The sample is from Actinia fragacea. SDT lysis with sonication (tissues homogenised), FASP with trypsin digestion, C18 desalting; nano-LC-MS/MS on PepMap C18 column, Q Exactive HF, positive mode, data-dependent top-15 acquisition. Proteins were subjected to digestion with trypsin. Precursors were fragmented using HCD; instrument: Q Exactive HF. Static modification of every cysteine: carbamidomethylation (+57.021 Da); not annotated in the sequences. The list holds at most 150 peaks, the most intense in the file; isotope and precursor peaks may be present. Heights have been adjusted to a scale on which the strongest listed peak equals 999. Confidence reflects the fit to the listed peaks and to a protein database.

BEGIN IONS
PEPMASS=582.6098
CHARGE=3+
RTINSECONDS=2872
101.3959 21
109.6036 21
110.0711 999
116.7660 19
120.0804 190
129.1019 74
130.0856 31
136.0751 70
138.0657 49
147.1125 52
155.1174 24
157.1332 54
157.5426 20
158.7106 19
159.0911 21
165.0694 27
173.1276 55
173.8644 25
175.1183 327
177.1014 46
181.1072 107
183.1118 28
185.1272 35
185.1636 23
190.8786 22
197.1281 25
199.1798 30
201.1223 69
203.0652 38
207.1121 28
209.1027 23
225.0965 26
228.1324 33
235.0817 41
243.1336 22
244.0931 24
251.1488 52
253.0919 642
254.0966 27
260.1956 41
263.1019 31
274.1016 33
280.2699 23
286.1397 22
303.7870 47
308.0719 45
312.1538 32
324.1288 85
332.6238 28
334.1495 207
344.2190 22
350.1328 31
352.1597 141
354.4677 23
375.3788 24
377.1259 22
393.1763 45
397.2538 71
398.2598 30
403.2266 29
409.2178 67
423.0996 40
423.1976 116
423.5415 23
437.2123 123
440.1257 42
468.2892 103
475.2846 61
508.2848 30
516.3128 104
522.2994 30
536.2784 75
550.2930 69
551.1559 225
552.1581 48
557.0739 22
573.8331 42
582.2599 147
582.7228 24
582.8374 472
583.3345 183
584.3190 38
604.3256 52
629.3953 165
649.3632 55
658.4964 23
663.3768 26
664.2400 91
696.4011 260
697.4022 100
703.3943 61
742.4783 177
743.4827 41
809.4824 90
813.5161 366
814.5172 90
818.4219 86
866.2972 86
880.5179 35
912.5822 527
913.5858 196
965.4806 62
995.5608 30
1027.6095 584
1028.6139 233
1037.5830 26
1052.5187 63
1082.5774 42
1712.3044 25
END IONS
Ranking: {"M(+15.99)CDQISDAILDAHLK": "99%"}
Precursor error: -2.8 ppm
Share of listed intensity explained: 27%
Cleavages seen: 11 of 14
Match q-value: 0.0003
Protein match: methionine adenosyltransferase (LOC116307150, A0A6P8J0X4)
Neutral mass: 1744.808 Da
Peak annotations:
mz,ion
110.0711,imm. H
129.1019,y1-H2O
130.0856,y1-NH3
147.1125,y1
260.1956,y2
274.1016,int SDA
308.0719,b2
324.1288,int DAH
397.2538,y3
398.2598,y3 iso1
423.0996,b3
437.2123,int LDAH
468.2892,y4
551.1559,b4
552.1581,b4 iso1
664.2400,b5
696.4011,y6
697.4022,y6 iso1
809.4824,y7
866.2972,b7
880.5179,y8
1082.5774,y10